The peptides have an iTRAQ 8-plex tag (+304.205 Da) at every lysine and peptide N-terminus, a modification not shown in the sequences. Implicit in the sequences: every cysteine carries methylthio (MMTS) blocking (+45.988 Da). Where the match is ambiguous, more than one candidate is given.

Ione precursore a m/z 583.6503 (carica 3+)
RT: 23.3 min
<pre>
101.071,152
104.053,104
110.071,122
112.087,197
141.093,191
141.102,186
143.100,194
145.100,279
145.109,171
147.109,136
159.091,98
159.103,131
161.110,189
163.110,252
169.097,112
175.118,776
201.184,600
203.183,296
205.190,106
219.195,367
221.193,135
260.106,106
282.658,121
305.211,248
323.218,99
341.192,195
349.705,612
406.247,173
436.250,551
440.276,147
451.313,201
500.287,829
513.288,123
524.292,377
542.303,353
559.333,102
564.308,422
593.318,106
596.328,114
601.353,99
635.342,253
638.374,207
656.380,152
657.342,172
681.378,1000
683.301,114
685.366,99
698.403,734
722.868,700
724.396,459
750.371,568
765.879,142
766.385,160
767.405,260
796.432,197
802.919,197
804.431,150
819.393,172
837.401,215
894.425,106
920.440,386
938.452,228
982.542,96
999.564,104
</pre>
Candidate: MQADSTLPAAQRR
Match confidence: very high
Theoretical neutral mass: 1747.9306 Da
Error: -0.9 ppm
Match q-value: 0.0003
Residues whose order the peaks leave open: A9-R12
Fragment annotation:
y6-NH3 681.38
y9²⁺ 500.29
y1 175.12
y6 698.40
y6²⁺ 349.71
b4 750.37
b1 436.25
b2 564.31
b6-H2O 920.44
int PAAQR 524.29
b3 635.34
tag ion 305.21
b6 938.45
b5 837.40
Imm-R-NH3 112.09
y6-NH3²⁺ 341.19
int PA-CO 141.10
y7²⁺ 406.25
y12²⁺ 657.34
b5-H2O 819.39
Imm-Q 101.07
y4-NH3 513.29
int PA 169.10
y11²⁺ 593.32
Imm-M 104.05
y9 999.56
y5 601.35
y9-NH3 982.54

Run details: Taxonomy: Triticum aestivum. Flag leaf protein extracted in SDS buffer, chloroform/methanol precipitated, trypsin digested, reduced/alkylated (TCEP/MMTS), iTRAQ 8-plex labelled and pooled; high-pH C18 fractionation into 12 fractions; nanoLC C18 on Q Exactive HF, data-dependent MS/MS. Experimental condition: strain: near-isogenic line pair qDSI.4B.1-8; material: flag leaf; time: 7 days after anthesis; fraction: 8. The digesting enzyme was trypsin. Instrument used: Q Exactive HF.